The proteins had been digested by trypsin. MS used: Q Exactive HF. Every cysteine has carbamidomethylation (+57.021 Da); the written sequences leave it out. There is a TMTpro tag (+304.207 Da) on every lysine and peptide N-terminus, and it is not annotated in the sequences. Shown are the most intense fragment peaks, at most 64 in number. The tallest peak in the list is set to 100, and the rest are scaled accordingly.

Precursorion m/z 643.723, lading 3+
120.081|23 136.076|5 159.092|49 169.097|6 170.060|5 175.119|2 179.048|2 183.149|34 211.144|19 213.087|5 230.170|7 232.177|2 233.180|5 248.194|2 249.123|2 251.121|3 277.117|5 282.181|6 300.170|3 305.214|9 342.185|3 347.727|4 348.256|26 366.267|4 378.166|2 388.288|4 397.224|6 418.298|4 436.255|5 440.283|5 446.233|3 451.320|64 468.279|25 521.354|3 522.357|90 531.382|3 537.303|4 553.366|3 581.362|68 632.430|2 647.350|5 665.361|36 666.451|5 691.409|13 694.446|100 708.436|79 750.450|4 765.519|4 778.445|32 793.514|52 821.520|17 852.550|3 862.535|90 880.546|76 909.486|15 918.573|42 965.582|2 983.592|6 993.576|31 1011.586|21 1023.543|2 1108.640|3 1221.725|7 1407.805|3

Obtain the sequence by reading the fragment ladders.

Precursor m/z 643.723, charge 3+, neutral mass 1928.147 Da.

The y series is read from the C-terminus and starts from water plus a proton (19.018):
y1 451.320: +432.302 = K(+304.21)
y2 522.357: +71.037 = A
y3 708.436: +186.079 = W
y4 821.520: +113.084 = L/I
y5 918.573: +97.053 = P
Subtract the last y ion from the whole peptide (MH+): 1010.58 = a stretch that the mass alone does not identify

In the b series, reading runs from the N-terminus and begins at a proton (1.007):
b1 468.279: +467.272 = Y with the terminal +304.21
b2 581.362: +113.083 = L/I
b3 694.446: +113.084 = L/I
b4 793.514: +99.068 = V
b5 880.546: +87.032 = S
b6 1011.586: +131.040 = M
b7 1108.640: +97.054 = P
b8 1221.725: +113.085 = L/I
b9 1407.805: +186.080 = W
Remaining mass between the last b ion and MH+ - H2O: 503.34 = a gap that may be A + K(+304.21) (this step gives no order)

With a calculated mass of 1928.145 Da, YLLVSMPLWAK is the matched peptide. The mass differences alone cannot distinguish L from I.

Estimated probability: 99%
Fragment annotation:
136.076 → immonium Y
159.092 → immonium W
183.149 → PL-28 internal
211.144 → PL internal
300.170 → LW internal
305.214 → cleaved tag
342.185 → MPL internal
397.224 → PLW internal
440.283 → a1
451.320 → y1
468.279 → b1
522.357 → y2
553.366 → a2
581.362 → b2
666.451 → a3
691.409 → y3-17
694.446 → b3
708.436 → y3
765.519 → a4
793.514 → b4
821.520 → y4
852.550 → a5
862.535 → b5-18
880.546 → b5
918.573 → y5
983.592 → a6
993.576 → b6-18
1011.586 → b6
1108.640 → b7
1221.725 → b8
1407.805 → b9